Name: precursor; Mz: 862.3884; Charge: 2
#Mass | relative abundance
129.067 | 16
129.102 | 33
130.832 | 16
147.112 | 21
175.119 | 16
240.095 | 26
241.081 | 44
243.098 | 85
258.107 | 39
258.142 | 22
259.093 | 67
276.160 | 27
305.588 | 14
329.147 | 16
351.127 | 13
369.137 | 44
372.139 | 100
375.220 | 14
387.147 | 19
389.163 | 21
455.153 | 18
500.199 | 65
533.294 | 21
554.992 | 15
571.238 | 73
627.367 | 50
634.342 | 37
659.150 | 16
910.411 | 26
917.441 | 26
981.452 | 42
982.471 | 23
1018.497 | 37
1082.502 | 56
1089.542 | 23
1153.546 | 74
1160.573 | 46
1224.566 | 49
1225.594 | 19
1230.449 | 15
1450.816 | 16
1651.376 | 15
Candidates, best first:
* (ac)-AEEQAATAM(ox)ETSAVEK, probability 99%
Elemental formula: C69H114N18O31S
Calculated mass: 1722.7618 Da
Mass error: +0.3 ppm
Matched intensity: 71%
Bonds covered: 12 of 15
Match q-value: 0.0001
Observed mass: 1722.762 Da
Order not shown by the fragments: A1-E2, M9-E10, S12-A13
Interpreted peaks: {"b3": 372.139, "b2": 243.098, "y11": 1153.546, "b5": 571.238, "internal EE": 259.093, "b4": 500.199, "y10": 1082.502, "y12": 1224.566, "y12-CH4SO": 1160.573, "internal EE-H2O": 241.081, "y9": 981.452, "internal EQ": 258.107, "y6": 634.342, "y1-H2O": 129.102, "y2": 276.160, "y8": 910.411, "y11-CH4SO": 1089.542, "y2-H2O": 258.142, "internal ETSA": 389.163, "y1": 147.112, "y5": 533.294, "internal EQA": 329.147, "y3": 375.220}

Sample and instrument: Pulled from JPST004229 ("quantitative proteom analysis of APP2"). Sample species: Arabidopsis thaliana. Proteolysis: trypsin. Tandem mass spectra were obtained on Orbitrap Exploris 480 by means of HCD fragmentation.